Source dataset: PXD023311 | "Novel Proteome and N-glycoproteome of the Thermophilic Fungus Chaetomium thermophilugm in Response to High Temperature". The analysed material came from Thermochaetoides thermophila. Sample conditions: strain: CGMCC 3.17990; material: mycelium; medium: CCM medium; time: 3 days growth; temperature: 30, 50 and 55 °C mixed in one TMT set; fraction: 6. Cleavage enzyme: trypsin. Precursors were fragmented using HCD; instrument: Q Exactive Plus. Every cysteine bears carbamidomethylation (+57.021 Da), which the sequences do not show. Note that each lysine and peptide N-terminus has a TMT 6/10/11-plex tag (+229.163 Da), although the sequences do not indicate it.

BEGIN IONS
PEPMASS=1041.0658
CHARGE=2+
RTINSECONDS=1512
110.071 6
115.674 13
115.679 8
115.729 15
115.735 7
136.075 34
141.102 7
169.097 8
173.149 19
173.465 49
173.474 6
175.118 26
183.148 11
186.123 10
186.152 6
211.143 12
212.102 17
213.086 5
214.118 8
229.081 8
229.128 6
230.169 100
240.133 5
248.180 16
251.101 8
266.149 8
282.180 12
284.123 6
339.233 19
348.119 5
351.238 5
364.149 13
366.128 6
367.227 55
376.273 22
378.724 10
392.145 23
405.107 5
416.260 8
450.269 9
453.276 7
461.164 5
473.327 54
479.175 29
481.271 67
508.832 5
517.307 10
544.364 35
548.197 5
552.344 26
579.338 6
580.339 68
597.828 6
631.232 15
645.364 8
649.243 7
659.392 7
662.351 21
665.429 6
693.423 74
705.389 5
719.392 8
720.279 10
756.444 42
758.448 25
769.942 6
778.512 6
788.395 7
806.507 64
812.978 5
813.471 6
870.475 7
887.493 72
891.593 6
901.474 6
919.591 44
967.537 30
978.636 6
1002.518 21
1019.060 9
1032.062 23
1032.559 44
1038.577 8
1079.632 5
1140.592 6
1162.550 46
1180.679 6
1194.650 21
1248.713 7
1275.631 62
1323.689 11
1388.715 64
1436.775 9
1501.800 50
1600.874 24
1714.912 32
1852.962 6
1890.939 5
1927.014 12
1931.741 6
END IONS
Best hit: HNVLLICDEIQTGIAR
Certainty: 99%
PTMs: only the fixed ones
Chemical formula: C87[13C]4H154N25[15N]O27S
Intensity explained: 61%
Bonds covered: 13 of 15
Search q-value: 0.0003
Taxon: Chaetomium thermophilum
Residues the ladder does not order: G13-A15
Marked peaks:
110.07  immonium H
175.12  y1
186.12  int. NV-28
214.12  int. NV
229.13  y2-17
230.17  intact tag
339.23  a1
367.23  b1
405.11  int. CDE
416.26  y4
453.28  a2
481.27  b2
517.31  y5
552.34  a3
580.34  b3
597.83  b8^2
645.36  y6
662.35  b9^2
665.43  a4
693.42  b4
758.45  y7
778.51  a5
806.51  b5
887.49  y8
891.59  a6
919.59  b6
1002.52  y9
1032.06  precursor-18^2
1032.56  precursor-17^2
1162.55  y10
1194.65  b8
1275.63  y11
1323.69  b9
1388.72  y12
1436.78  b10
1501.80  y13
1600.87  y14
1714.91  y15